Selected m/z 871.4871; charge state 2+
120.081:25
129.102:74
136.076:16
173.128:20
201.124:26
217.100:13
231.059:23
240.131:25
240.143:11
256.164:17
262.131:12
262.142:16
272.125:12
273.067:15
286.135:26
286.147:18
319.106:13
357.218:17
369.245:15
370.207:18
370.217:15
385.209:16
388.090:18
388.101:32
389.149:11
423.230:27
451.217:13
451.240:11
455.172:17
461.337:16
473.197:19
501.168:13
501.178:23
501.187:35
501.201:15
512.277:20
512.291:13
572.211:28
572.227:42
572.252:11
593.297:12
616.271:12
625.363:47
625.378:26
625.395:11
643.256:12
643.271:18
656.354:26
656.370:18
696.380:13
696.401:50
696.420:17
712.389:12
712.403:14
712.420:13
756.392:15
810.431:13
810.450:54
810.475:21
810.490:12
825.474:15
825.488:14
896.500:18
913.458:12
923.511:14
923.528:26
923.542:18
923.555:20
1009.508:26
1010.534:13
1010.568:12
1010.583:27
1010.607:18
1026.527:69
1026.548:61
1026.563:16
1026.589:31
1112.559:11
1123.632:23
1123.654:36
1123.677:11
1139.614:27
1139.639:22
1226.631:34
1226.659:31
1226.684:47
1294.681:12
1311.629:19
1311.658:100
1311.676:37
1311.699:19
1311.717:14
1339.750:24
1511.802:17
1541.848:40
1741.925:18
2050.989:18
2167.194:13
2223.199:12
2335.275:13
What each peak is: 1541.848: y16 | 201.124: b2 +VT | 712.403: b8 | 825.488: b9 +L | 1010.568: b11 +AN | 1123.654: b12 +L | 1226.659: b13 +C | 1339.750: b14 +I | 1511.802: b16 +GD | 756.392: b16++ | 385.209: y4-H2O | 173.128: a2
Candidate peptides:
* VTPGSKAALANLCIGDVI 0.90
Monoisotopic mass: 1740.9444 Da; Mass error: +8.7 ppm; Matched intensity: 12%; Backbone bonds with an ion: 8 of 17; Protein match: PDZ and LIM domain protein 1 (PDLIM1, O00151); Protein's organism: Homo sapiens; Neutral mass: 1740.960 Da

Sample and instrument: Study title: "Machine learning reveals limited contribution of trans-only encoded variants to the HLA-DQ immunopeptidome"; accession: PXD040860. The sample was sourced from Homo sapiens. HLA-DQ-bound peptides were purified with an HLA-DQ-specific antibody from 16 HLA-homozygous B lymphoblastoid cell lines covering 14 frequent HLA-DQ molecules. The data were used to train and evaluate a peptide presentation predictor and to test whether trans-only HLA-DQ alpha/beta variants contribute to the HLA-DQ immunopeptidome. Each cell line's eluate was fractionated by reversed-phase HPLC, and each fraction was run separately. Sample conditions: run type: fraction series; strain: IHW09090; material: HLA-homozygous B lymphoblastoid cells; medium: RPMI with 15% fetal bovine serum and sodium pyruvate; extract: HLA-DQ-bound peptides (SPVL3 antibody affinity eluate); fraction: RP-HPLC fraction 25. No digest: the peptides were measured without adding a protease. Spectrometer: TripleTOF 5600.